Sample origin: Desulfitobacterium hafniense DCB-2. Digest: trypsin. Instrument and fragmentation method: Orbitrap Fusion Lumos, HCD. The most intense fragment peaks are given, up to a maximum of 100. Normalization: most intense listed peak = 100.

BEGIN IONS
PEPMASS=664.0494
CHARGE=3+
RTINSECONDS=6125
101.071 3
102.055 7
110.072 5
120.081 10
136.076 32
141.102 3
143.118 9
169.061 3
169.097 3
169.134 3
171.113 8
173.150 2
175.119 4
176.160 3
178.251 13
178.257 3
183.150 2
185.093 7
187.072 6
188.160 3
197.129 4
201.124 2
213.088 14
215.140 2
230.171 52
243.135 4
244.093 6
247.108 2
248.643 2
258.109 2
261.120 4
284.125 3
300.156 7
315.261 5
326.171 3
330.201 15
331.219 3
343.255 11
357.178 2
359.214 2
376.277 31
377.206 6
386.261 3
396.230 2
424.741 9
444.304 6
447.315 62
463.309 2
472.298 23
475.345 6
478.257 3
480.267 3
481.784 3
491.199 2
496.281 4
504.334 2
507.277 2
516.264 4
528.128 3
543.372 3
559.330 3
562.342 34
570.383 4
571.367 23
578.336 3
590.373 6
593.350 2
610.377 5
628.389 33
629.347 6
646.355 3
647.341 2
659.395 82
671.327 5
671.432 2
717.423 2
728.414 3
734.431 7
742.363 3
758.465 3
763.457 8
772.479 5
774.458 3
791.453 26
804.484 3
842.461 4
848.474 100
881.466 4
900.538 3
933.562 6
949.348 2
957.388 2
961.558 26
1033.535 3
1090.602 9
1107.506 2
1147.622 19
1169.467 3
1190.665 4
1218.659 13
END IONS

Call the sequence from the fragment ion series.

With m/z 664.0494 and charge 3+, the precursor has a neutral mass of 1989.126 Da.

y ladder (C-terminus first), start = water + proton (19.018):
y1 376.277: +357.259 = K(+229.16)
y2 447.315: +71.038 = A
y3 562.342: +115.027 = D
y4 659.395: +97.053 = P
y5 772.479: +113.084 = L/I
y ion 900.538: +128.059 = maybe Q, or A + G; order not shown
Interval from the last y ion to the full peptide (MH+): 1089.60 = unidentified residues

In the b series, reading runs from the N-terminus and begins at a proton (1.007):
b1 343.255: +342.248 = L/I with the terminal +229.16
b2 472.298: +129.043 = E
b3 571.367: +99.069 = V
b4 628.389: +57.022 = G
b5 791.453: +163.064 = Y
b6 848.474: +57.021 = G
b7 961.558: +113.084 = L/I
b8 1090.602: +129.044 = E
b9 1147.622: +57.020 = G
b10 1218.659: +71.037 = A

The spectrum matches [TMT6plex]-IEVGYGLEGALPDAK[TMT6plex], whose calculated mass is 1989.119 Da. Telling L from I takes more than these masses.

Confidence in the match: secure
Peaks accounted for: [(376.277, "y1 +K[TMT6plex]"), (447.315, "y2 +A"), (562.342, "y3 +D"), (659.395, "y4 +P"), (330.201, "y4²⁺"), (772.479, "y5 +L"), (900.538, "y7 +GA"), (343.255, "b1 +[TMT6plex]-I"), (472.298, "b2 +E"), (571.367, "b3 +V"), (628.389, "b4 +G"), (791.453, "b5 +Y"), (848.474, "b6 +G"), (961.558, "b7 +L"), (1090.602, "b8 +E"), (1147.622, "b9 +G"), (1218.659, "b10 +A"), (610.377, "b4-H2O"), (315.261, "a1"), (444.304, "a2"), (543.372, "a3"), (763.457, "a5"), (933.562, "a7"), (1190.665, "a10"), (143.118, "internal GL-CO"), (169.061, "internal EG-H2O"), (171.113, "internal GL"), (185.093, "internal PD-CO"), (187.072, "internal EG"), (213.088, "internal PD"), (215.140, "internal LE-CO"), (243.135, "internal LE"), (258.109, "internal EGA"), (284.125, "internal PDA"), (300.156, "internal GLE"), (326.171, "internal LPD"), (357.178, "internal GLEG"), (102.055, "immonium E"), (136.076, "immonium Y"), (230.171, "cleaved tag")]